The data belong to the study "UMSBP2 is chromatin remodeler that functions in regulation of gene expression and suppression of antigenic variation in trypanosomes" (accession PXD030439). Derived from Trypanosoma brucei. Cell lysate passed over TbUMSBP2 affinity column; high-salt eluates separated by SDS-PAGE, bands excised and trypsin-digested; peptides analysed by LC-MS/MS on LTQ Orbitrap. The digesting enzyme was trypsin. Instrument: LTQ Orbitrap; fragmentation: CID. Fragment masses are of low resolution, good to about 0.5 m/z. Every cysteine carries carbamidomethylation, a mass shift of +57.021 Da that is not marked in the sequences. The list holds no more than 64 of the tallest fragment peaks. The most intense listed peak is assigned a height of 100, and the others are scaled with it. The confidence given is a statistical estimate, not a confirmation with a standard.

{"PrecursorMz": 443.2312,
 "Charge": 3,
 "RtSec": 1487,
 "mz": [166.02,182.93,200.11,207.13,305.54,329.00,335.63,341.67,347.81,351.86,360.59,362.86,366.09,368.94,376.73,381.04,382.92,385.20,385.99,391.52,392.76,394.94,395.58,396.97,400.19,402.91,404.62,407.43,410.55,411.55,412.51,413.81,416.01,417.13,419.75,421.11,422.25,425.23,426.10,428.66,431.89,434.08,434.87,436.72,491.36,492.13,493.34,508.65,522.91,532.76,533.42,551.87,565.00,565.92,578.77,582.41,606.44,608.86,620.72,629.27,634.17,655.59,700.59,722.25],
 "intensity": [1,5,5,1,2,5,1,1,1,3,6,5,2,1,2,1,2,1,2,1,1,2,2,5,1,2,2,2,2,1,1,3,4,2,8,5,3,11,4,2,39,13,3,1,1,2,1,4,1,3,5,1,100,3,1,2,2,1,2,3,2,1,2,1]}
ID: AQFM[Oxidation]DIIAM[Oxidation]KK - near certain, 98%
Modified residues: oxidation on M4 and oxidation on M9; Matched intensity: 34%; Bonds covered: 1 of 10; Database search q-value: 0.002; Protein match: 73 kDa paraflagellar rod protein (PFRC, Q26789)
Interpreted peaks:
m/z 200.11: b2
m/z 565.00: y9(2+)